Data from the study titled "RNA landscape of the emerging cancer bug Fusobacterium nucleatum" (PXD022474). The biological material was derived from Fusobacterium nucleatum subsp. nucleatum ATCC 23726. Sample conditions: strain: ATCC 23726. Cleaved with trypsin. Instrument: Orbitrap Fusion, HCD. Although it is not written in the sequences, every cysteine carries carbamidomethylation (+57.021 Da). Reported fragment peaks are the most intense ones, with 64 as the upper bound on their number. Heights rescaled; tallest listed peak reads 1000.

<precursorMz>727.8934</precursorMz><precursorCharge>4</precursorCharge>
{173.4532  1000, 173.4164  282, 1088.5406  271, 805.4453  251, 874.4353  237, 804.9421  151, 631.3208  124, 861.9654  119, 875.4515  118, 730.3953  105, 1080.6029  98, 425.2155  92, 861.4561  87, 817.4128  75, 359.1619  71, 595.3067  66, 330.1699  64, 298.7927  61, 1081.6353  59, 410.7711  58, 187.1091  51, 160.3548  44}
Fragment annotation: 595.3067 (y5) | 805.4453 (y7 +PL) | 1080.6029 (y9 +FK) | 804.9421 (y14^2) | 631.3208 (b5) | 730.3953 (b6 +V) | 817.4128 (b7 +S) | 874.4353 (b8 +G) | 1088.5406 (b10 +VD)
Suggested sequence: [+26.0157]-LRYDGVSGVDVLTDLAQFKPLGIYDK - 40% / something else - 60%